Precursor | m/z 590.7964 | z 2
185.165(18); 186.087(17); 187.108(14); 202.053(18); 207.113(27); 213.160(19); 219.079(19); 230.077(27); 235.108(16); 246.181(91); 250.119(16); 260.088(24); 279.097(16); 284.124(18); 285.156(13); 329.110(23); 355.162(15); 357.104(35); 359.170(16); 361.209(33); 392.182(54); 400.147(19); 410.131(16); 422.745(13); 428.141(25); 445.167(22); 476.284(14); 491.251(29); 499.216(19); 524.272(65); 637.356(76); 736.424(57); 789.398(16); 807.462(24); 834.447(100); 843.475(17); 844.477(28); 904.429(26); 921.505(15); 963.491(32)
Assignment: SGDNAVIYDVK, 99%
Molecular formula: C51H81N13O19
Calculated monoisotopic mass: 1179.5772 Da
Precursor mass error: +0.9 ppm
Share of listed intensity explained: 58%
Bond coverage: 7 of 10
Source protein: UDP-glucose/GDP-mannose dehydrogenase family protein (CT0227, Q8KFU4)
Position in protein: 410-420
Order taken from the database: S1-D3, V10-K11
Annotated peaks: {"246.181": "y2", "361.209": "y3", "524.272": "y4", "637.356": "y5", "736.424": "y6", "807.462": "y7", "921.505": "y8", "260.088": "b3", "445.167": "b5", "357.104": "b4-NH3", "428.141": "b5-NH3", "185.165": "internal-VI-CO", "186.087": "internal-NA", "213.160": "internal-VI", "230.077": "internal-DN", "279.097": "internal-YD", "285.156": "internal-NAV", "392.182": "internal-IYD", "491.251": "internal-VIYD"}

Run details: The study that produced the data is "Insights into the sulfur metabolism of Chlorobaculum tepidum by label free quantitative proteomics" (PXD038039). Species: Chlorobaculum tepidum TLS. Digestion enzyme: trypsin. Peptide fragmentation: HCD.